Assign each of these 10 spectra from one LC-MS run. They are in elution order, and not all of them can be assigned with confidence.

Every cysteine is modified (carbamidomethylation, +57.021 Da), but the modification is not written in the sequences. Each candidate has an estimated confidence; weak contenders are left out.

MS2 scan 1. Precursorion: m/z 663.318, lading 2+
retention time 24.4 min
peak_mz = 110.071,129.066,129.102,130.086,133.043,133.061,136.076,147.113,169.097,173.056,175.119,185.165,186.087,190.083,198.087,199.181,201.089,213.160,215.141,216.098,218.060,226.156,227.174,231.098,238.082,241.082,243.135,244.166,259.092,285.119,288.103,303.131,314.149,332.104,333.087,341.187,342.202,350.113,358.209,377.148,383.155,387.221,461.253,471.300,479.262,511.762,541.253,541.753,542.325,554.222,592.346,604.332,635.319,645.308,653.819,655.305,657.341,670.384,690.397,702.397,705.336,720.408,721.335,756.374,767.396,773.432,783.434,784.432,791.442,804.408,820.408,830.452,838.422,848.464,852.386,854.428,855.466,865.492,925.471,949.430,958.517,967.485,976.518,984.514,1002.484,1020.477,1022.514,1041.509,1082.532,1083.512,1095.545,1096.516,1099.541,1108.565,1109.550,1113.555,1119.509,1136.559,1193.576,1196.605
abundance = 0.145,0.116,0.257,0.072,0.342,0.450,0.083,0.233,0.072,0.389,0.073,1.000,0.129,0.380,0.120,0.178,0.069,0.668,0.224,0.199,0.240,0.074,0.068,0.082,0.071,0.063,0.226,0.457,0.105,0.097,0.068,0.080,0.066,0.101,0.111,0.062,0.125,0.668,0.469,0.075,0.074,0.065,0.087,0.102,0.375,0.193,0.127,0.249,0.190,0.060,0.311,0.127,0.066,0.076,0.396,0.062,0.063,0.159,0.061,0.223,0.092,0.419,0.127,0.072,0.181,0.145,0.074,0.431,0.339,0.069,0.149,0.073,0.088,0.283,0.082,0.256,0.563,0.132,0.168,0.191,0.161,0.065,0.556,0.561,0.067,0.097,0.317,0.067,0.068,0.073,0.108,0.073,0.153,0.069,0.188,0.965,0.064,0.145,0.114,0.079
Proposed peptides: no confident match
Seems to contain ions of: VLEEANQAINPK [z=2] - y1 147.113 | b2 213.160 | y2 244.166 | b3 342.202 | y3 358.209 | y6 670.384 | y7 784.432 | y8 855.466 | y9 984.514 | y10 1113.555

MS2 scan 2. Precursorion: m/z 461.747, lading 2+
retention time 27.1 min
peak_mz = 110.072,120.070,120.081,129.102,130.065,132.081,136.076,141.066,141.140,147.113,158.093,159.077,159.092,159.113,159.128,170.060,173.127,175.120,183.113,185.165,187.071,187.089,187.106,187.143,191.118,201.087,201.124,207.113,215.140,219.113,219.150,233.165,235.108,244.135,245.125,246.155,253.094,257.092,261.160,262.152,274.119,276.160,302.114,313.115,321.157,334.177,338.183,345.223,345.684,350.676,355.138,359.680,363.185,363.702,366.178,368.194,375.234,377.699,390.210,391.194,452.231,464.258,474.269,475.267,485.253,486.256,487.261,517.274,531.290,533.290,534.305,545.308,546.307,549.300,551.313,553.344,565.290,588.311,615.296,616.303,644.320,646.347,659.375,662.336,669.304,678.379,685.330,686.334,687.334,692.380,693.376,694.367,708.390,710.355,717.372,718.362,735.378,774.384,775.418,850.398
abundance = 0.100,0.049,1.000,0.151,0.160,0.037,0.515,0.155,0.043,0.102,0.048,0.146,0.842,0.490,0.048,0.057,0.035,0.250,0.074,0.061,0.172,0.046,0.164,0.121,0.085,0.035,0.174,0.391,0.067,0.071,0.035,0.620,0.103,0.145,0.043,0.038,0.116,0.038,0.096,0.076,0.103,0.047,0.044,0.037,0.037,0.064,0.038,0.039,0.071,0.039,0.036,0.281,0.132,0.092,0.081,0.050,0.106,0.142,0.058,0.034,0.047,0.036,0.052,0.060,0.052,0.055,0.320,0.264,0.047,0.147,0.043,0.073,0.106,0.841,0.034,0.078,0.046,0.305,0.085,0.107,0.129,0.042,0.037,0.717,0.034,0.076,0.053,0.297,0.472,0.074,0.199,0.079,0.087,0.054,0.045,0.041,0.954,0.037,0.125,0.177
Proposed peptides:
* FIEGISEK | 75%
Fragment annotation: imm F 120.081 | y1-18 129.102 | y1 147.113 | a2 233.165 | b2 261.160 | y2 276.160 | y3 363.185 | b3 390.210 | y5 533.290 | y6-18 644.320 | y6 662.336 | y7 775.418

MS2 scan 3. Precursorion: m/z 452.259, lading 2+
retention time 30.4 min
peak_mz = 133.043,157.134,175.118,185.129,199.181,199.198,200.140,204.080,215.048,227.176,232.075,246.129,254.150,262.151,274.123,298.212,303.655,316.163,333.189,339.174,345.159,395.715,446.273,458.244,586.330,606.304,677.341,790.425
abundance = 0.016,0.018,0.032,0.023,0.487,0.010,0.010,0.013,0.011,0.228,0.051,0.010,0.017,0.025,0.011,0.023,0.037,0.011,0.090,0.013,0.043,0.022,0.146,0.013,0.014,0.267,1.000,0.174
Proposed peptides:
* LLACIASR | 90%
Fragment annotation: imm C(cam) 133.043 | int(LA-28) 157.134 | y1 175.118 | int(LA) 185.129 | a2 199.181 | int(AC-28) 204.080 | b2 227.176 | int(AC) 232.075 | int(CI-28) 246.129 | y2 262.151 | int(CI) 274.123 | b3 298.212 | y5(2+) 303.655 | y3-17 316.163 | y3 333.189 | y6(2+) 339.174 | int(LAC) 345.159 | y7(2+) 395.715 | y4 446.273 | b4 458.244 | y5 606.304 | y6 677.341 | y7 790.425

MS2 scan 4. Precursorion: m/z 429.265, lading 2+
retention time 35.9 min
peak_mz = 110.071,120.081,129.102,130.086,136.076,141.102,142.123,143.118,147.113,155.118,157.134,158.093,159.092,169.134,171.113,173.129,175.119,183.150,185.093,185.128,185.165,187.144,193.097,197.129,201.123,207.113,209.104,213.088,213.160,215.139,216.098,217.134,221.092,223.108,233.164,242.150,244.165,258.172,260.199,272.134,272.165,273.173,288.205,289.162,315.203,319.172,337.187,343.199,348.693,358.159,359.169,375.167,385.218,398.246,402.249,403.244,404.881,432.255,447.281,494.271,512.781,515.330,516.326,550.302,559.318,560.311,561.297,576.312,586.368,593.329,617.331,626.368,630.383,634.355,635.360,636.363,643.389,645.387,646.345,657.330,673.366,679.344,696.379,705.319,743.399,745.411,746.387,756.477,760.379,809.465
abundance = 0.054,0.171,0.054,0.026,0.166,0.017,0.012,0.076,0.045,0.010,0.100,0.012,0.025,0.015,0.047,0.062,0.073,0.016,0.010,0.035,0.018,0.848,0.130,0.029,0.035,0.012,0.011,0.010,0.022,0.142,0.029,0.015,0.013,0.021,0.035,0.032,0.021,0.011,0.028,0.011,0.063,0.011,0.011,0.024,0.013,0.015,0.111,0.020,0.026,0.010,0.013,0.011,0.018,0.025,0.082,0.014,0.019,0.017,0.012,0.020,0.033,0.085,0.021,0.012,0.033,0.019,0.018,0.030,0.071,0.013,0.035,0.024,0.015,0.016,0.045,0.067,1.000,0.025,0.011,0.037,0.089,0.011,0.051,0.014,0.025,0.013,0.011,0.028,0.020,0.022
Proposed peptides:
* TIGNLIAR | 45%
Fragment annotation: int(IG-28) 143.118 | int(IA-28) 157.134 | y1-17 158.093 | int(IG) 171.113 | y1 175.119 | int(IA) 185.128 | a2 187.144 | b2-18 197.129 | b2 215.139 | a3 244.165 | y5 586.368 | y6-17 626.368 | y6 643.389 | y7 756.477

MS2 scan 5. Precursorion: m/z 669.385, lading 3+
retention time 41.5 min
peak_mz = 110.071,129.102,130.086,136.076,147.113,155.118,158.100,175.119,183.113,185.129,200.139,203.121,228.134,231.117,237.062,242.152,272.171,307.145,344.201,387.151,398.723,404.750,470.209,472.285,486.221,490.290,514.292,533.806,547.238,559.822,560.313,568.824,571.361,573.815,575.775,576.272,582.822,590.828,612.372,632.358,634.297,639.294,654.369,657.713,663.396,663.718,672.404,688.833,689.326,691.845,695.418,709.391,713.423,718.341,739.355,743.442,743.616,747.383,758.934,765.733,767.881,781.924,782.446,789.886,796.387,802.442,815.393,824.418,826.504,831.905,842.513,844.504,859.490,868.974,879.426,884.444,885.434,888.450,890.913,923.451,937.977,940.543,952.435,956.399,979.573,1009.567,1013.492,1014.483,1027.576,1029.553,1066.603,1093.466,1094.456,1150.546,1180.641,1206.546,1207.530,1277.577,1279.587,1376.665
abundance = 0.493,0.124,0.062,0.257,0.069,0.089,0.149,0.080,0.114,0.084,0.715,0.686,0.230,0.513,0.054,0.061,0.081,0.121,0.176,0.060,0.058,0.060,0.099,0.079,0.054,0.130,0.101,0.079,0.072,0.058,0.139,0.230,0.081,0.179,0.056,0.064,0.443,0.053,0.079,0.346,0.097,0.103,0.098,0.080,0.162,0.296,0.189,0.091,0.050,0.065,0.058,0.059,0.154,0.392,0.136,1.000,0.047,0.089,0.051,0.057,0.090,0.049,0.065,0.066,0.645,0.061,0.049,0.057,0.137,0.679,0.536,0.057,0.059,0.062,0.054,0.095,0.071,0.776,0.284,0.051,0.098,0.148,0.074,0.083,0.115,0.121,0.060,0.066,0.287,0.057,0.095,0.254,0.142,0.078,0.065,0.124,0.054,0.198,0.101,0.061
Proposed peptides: unassigned
Seems to contain ions of: NLDSTTVAIHDEEIYCK [z=3] - y1 147.113 | b2 228.134 | y2 307.145 | y3 470.209 | y7 956.399 | y8 1093.466 | y9 1206.546 | y10 1277.577

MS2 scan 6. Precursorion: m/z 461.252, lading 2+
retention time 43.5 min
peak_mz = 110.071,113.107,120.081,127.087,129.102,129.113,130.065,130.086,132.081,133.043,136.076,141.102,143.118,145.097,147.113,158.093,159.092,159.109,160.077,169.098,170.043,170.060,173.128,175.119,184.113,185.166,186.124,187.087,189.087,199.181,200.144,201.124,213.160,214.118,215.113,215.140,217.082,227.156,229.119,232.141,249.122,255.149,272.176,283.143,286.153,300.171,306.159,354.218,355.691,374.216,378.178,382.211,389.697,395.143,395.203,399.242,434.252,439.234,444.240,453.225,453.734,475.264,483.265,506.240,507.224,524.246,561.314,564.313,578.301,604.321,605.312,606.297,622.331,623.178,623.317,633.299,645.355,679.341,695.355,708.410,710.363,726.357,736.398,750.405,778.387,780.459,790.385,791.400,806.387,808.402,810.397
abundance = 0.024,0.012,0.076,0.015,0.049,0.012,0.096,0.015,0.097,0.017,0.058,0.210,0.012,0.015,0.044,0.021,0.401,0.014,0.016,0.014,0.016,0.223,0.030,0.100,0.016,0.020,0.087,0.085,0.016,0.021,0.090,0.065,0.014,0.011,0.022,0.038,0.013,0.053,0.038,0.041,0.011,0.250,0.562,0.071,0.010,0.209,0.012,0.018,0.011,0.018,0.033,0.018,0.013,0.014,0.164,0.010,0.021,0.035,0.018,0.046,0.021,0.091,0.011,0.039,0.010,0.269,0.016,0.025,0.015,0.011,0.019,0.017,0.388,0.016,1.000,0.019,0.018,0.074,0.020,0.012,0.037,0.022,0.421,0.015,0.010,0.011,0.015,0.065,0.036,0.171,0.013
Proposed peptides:
* IWFATQR | 35%
* IWFTAQR | 20%
Fragment annotation, taking the likeliest candidate: imm F 120.081 | imm R 129.113 | y1-17 158.093 | imm W 159.092 | y1 175.119 | a2 272.176 | y2-17 286.153 | b2 300.171 | y4 475.264 | int(WFAT) 506.240 | y5-18 604.321 | y5 622.331

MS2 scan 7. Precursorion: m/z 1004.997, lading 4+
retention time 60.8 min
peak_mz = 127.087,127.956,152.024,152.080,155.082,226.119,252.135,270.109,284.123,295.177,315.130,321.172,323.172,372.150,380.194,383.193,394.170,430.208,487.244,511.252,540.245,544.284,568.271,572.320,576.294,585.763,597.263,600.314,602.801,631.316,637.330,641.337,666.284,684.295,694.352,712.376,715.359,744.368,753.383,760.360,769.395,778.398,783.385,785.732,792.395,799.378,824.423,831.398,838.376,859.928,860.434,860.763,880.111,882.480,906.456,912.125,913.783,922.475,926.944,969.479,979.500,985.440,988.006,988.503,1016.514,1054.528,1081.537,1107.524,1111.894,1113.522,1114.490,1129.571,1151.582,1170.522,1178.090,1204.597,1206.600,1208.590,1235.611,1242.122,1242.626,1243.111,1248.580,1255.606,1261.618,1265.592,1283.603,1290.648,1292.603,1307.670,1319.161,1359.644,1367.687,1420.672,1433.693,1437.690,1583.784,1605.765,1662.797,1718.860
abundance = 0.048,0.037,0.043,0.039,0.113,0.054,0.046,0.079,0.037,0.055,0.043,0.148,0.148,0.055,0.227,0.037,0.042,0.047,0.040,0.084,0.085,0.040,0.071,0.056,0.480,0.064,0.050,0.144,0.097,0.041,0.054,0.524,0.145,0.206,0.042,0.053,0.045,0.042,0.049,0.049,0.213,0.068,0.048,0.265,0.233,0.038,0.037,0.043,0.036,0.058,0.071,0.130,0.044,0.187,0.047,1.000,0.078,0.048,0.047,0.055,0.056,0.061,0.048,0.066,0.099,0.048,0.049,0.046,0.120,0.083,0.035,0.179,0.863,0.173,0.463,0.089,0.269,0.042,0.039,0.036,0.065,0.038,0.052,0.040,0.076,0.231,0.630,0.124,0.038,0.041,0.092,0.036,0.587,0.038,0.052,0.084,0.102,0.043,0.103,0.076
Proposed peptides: no reliable match

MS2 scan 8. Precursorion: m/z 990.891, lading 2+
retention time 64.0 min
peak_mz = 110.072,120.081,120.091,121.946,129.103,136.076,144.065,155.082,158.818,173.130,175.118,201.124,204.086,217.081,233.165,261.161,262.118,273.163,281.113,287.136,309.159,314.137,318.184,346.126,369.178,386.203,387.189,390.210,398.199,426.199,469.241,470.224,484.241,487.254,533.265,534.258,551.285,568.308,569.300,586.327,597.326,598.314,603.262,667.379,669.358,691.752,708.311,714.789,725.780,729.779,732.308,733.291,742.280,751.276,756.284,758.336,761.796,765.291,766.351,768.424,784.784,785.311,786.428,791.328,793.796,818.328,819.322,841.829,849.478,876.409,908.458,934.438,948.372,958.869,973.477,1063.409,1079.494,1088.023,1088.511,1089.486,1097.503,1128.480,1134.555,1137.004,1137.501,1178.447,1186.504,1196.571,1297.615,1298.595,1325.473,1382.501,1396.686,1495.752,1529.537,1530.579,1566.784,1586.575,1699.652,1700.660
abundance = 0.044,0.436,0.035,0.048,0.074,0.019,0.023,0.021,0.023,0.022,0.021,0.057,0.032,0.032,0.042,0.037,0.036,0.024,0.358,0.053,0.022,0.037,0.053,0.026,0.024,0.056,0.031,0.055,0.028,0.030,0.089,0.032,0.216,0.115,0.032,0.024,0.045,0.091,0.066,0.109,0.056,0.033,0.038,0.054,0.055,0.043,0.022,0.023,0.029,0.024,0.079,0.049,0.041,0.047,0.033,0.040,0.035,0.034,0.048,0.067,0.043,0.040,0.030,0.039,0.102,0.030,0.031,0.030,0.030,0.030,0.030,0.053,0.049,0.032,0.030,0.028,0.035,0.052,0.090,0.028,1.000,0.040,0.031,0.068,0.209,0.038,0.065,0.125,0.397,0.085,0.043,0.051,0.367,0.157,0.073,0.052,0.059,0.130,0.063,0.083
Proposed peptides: unidentified
Seems to contain ions of: TVTNAVVTVPAYFNDSQR [z=2] - y1 175.118 | b2 201.124 | y3 390.210 | b5 487.254 | y6 766.351 | y9 1097.503 | y10 1196.571 | y11 1297.615 | y12 1396.686 | y13 1495.752 | y14 1566.784

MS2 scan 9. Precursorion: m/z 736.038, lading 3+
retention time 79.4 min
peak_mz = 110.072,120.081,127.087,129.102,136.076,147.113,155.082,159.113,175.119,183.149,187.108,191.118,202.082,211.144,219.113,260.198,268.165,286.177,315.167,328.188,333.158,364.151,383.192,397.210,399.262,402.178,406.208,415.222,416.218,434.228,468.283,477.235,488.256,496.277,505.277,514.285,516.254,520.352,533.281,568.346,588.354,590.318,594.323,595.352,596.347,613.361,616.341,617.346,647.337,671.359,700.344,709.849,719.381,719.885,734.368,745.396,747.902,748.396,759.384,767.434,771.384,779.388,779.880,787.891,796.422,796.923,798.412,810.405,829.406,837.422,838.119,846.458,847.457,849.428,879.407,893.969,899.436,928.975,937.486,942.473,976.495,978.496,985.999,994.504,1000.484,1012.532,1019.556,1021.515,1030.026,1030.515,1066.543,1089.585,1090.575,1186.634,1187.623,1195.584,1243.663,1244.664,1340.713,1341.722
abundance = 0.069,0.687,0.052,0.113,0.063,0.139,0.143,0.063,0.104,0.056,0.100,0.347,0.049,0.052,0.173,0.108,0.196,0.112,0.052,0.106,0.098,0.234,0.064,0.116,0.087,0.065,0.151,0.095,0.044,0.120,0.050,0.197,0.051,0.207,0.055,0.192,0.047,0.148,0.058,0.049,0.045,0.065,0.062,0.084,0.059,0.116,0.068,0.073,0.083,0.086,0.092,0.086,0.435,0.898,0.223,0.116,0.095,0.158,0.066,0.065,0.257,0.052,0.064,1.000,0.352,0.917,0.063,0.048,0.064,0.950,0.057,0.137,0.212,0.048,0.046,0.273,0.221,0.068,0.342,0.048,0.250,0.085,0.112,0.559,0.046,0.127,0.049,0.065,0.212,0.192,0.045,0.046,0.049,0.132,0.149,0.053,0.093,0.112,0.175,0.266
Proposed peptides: no confident match
Seems to contain ions of: VSVLDVPGPPGPIEISNVSAEK [z=3] - y1 147.113 | b2 187.108 | b3 286.177 | b4 399.262 | b5 514.285 | y6 647.337 | y7 734.368 | b8 767.434 | y8 847.457 | y9 976.495 | y10 1089.585 | y11 1186.634 | y13 1340.713

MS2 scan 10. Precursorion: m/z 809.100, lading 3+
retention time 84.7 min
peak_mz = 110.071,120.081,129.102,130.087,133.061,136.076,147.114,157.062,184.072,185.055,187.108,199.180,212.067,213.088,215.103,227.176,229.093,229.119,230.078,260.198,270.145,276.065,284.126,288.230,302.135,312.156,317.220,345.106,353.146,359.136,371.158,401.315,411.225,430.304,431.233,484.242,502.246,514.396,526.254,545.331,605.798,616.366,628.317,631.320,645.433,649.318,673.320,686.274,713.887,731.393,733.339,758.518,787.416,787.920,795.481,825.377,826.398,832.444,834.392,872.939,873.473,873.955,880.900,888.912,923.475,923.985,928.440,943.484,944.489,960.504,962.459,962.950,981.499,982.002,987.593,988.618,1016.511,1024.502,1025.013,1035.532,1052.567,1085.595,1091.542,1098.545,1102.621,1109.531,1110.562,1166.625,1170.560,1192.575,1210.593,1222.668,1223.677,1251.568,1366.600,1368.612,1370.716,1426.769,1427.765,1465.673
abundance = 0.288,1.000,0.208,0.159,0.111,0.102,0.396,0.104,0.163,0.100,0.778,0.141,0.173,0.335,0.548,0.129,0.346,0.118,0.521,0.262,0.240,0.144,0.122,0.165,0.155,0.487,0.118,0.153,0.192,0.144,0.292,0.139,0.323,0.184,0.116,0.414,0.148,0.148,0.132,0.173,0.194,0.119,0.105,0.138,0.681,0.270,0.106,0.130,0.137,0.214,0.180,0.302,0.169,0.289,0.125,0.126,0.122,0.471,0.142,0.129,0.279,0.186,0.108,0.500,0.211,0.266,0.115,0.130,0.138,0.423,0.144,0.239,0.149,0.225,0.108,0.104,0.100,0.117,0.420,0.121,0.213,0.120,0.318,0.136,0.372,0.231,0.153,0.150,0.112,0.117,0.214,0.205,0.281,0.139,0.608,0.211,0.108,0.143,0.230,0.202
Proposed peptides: unassigned
Seems to contain ions of: NNFSDTGNFGFGIQEHIDLGIK [z=3] - y1 147.114 | b2 229.093 | y2 260.198 | y3 317.220 | y4 430.304 | y5 545.331 | y9 1052.567 | y13 1426.769

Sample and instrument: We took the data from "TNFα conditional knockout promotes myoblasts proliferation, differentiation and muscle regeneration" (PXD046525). Organism of origin: Mus musculus. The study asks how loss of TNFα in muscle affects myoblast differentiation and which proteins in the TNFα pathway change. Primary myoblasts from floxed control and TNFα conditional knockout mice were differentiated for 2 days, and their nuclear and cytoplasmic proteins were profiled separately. Sample conditions: material: primary myoblasts; genotype: floxed control (Tnf flox); time: 2 days differentiation; extract: nuclear protein fraction. Cleaved with trypsin. MS/MS on Orbitrap Exploris 480, fragmentation by HCD.